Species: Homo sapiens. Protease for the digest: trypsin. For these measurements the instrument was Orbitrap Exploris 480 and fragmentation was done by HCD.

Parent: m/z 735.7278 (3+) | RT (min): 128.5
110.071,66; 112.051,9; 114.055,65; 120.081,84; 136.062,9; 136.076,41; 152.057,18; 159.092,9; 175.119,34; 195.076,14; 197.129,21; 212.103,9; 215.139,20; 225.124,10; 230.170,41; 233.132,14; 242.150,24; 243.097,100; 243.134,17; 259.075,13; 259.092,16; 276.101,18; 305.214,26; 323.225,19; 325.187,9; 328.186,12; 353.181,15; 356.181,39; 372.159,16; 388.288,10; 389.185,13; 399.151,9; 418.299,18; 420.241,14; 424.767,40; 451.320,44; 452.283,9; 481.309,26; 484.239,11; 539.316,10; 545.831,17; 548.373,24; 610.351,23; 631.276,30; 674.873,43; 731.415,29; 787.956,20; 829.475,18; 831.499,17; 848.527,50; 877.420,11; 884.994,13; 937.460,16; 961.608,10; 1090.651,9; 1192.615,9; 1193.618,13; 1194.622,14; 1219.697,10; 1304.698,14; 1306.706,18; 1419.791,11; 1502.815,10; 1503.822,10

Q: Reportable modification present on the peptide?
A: Yes, it bears acetylation on the N-terminus, oxidation on M5 and a TMTpro tag on K15.

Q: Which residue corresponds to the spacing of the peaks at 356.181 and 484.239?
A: A residue mass of 128.059, that of glutamine (Q), matches the observed gap of 128.058.

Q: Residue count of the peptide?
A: Peptide length = 16 residues.

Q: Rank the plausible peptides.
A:
1. [+42.0106]-AELQM[+15.9949]LLEEEIPSGK[+304.2071]R [99%]

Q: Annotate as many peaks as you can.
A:
b2	243.097
b1	114.055
y5	848.527
y9++	674.873
y5++	424.767
b3	356.181
y1	175.119
b5	631.276
y10++	731.415
whole tag	305.214
y6++	481.309
LQ internal	242.150
y8++	610.351
y11++	787.956
EL-CO internal	215.139
QM[+15.9949] internal	276.101
y5-NH3	831.499
EL internal	243.134
y7++	545.831
EE internal	259.092
LQM[+15.9949] internal	389.185
a3	328.186
b4	484.239
EL-H2O internal	225.124
y6	961.608
y8	1219.697
y7	1090.651

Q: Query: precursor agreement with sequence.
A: The m/z should be 735.7301 in theory, so the error is -3.1 ppm.

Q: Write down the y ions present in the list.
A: y1, y5, y6, y7, y8, y9, y10 and y11.